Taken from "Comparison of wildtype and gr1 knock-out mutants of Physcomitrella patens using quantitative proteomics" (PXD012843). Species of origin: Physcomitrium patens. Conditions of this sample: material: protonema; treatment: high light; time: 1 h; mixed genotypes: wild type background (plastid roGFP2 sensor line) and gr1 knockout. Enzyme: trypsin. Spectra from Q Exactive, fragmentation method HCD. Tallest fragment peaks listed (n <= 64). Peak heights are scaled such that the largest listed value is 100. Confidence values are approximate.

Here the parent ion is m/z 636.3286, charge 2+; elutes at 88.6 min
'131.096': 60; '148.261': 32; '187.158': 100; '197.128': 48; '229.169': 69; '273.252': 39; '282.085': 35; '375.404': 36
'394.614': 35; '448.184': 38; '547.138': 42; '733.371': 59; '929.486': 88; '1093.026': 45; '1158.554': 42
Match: IGGDPVLSEAGEK
Match confidence: fairly high
PTMs: none
Matched intensity: 25%
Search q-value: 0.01
What each peak is:
| m/z | ion |
|---|---|
| 733.371 | y7 |
| 929.486 | y9 |
| 1158.554 | y12 |